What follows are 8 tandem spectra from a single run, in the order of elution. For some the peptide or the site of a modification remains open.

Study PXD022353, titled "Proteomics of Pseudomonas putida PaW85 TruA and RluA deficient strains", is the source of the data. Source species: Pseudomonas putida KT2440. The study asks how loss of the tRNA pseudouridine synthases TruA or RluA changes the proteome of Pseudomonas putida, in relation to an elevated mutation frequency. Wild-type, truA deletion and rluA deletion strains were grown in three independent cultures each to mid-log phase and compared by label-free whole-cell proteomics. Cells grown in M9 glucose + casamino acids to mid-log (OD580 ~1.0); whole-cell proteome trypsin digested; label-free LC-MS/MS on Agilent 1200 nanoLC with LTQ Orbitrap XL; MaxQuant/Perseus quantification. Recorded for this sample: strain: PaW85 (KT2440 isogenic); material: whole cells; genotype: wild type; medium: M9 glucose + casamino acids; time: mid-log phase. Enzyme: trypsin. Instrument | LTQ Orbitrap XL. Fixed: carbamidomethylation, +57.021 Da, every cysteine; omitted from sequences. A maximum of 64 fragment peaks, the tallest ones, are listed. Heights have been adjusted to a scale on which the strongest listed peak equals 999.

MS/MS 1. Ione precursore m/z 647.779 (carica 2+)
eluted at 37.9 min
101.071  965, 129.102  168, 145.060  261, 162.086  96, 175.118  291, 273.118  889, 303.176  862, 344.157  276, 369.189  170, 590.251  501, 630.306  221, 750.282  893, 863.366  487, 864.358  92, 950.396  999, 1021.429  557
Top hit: SGQASLCGDDQR via the M+1 peak
Est. probability: 99%
Also possible: none
Mods: only the fixed ones
Calculated mass: 1292.5415 Da
Taxon: Pseudomonas putida
Order not shown by the fragments: S1-G2, G8-D10
Peaks accounted for: 950.396 [y8], 101.071 [imm. Q], 750.282 [y6], 273.118 [b3], 303.176 [y2], 1021.429 [y9], 590.251 [y5], 863.366 [y7], 175.118 [y1], 344.157 [b4], 145.060 [b2]

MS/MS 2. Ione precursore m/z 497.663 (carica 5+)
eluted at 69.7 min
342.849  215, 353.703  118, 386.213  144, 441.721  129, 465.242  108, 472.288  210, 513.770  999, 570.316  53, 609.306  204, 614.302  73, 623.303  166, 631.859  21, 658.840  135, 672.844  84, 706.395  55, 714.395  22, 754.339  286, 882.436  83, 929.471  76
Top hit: RSEEESKTAGGIVLPGSAAEKPNR via the M+1 peak
Est. probability: 90%
Also possible: none
Mods: none
Calculated mass: 2482.2776 Da
Taxon: Pseudomonas putida
Order not shown by the fragments: R1-I12, G16-A18, A19-K21, P22-R24
Peaks accounted for: 513.770 [y10++], 342.849 [y10+++], 623.303 [b12++], 386.213 [y3], 465.242 [y9++], 672.844 [b13++], 929.471 [y9], 614.302 [b12-H2O++], 570.316 [y11++], 714.395 [y6]

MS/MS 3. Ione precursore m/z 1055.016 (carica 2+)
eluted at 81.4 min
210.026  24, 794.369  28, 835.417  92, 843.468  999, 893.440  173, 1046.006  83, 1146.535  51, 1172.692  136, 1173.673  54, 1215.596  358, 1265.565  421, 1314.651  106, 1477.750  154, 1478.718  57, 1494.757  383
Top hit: KSTGQEYVGAEDPGVQSVTR via the M+1 peak
Est. probability: 60%
Also possible: none
Peaks accounted for: 843.468 [y8], 1265.565 [b12], 1215.596 [y12], 893.440 [b8], 1046.006 [parent-NH3++], 794.369 [b7]

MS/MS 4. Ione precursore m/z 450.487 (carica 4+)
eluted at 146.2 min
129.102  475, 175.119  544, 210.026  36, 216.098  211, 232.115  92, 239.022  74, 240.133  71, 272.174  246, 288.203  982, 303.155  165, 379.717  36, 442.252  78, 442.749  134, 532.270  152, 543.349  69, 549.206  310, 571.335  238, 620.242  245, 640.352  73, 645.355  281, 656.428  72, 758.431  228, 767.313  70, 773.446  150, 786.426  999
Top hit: QQHGDAFLQKIEDIR via the M+1 peak
Est. probability: 90%
Also possible: none
Mods: none
Calculated mass: 1796.9169 Da
Taxon: Pseudomonas putida
Order not shown by the fragments: Q1-Q9, E12-D13
Peaks accounted for: 288.203 [y2], 175.119 [y1], 549.206 [b5-NH3], 645.355 [y5], 620.242 [b6-NH3], 532.270 [y4], 773.446 [y6], 442.749 [y7-NH3++], 442.252 [y7-H2O++], 767.313 [b7-NH3]

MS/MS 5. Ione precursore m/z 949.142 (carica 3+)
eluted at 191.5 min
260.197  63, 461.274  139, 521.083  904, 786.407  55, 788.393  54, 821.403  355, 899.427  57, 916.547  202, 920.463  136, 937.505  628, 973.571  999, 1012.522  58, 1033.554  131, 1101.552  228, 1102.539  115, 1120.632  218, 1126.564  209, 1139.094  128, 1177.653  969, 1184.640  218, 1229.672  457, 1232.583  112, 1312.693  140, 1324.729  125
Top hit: TEENAKIDTVMSNSFGFGGTNATLVLK via the M+1 peak
Est. probability: 90%
Also possible: none
Mods: none
Calculated mass: 2843.4011 Da
Taxon: Pseudomonas putida
Order not shown by the fragments: T1-I7, D8-V10, S12-S14, G19-V25, L26-K27
Peaks accounted for: 973.571 [y10], 1177.653 [y12], 1101.552 [b10], 1120.632 [y11], 916.547 [y9], 1324.729 [y13], 1232.583 [b11], 260.197 [y2], 786.407 [b7]

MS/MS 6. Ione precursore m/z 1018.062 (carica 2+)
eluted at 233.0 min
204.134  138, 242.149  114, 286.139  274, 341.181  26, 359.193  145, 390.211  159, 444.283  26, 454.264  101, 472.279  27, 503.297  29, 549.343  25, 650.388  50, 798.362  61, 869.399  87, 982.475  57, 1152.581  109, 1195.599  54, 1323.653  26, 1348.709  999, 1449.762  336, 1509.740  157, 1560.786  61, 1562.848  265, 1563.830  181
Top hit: TTVGILTPVGLLAGYSADASK via the M+1 peak
Est. probability: 90%
Also possible: none
Mods: none
Calculated mass: 2033.1045 Da
Taxon: Pseudomonas putida
Order not shown by the fragments: T1-G4, P8-V9, G10-L11, G14-K21
Peaks accounted for: 1348.709 [y14], 1449.762 [y15], 1562.848 [y16], 359.193 [b4], 242.149 [internal-LAG], 1152.581 [y12], 454.264 [b5-H2O], 869.399 [y9], 798.362 [y8], 982.475 [y10], 472.279 [b5], 341.181 [b4-H2O], 444.283 [a5]

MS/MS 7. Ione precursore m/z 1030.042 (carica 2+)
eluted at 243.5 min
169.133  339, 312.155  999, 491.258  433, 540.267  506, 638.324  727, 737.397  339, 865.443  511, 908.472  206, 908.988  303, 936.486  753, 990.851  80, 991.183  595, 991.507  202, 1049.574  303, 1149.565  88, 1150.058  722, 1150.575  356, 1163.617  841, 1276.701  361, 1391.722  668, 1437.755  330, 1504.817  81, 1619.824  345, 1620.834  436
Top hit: LEPVDLDLNLAQVFSQTR via the M+1 peak
Est. probability: 99%
Also possible: none
Mods: none
Calculated mass: 2057.0793 Da
Taxon: Pseudomonas putida
Order not shown by the fragments: L1-E2, P3-V4, S15-R18
Peaks accounted for: 312.155 [internal-PVD], 1163.617 [y10], 936.486 [y8], 638.324 [y5], 1391.722 [y12], 865.443 [y7], 540.267 [internal-PVDLD], 1620.834 [y14 iso1], 491.258 [y4], 1276.701 [y11], 1619.824 [y14], 737.397 [y6], 1049.574 [y9], 908.472 [y16++], 991.507 [b9-H2O], 1504.817 [y13]

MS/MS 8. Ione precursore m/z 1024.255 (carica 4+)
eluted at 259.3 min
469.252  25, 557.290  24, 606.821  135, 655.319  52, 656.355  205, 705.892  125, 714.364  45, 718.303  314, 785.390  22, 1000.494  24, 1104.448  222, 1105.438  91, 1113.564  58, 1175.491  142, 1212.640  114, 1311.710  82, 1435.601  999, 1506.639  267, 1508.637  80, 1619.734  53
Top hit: LEETGALANTIVVVASASESAALQFLAPYAGCTMGEFFR via the M+2 peak
Est. probability: 70%
Also possible: LEETGALANTIVVVASASESAALQ(+0.98)FLAPYAGCTMGEFFR via the M+1 peak (prob. 15%)
A deamidated peptide is hard to tell from a heavier isotope of the unmodified one.
Taxon: Pseudomonas putida
Peaks accounted for, taking the likeliest candidate: 1435.601 [y12], 718.303 [y12++], 1506.639 [y13], 1104.448 [y9], 1175.491 [y10], 1212.640 [b12], 1311.710 [b13], 1113.564 [b11], 1619.734 [y14], 655.319 [y5], 714.364 [b7], 469.252 [y3], 1000.494 [b10], 785.390 [b8]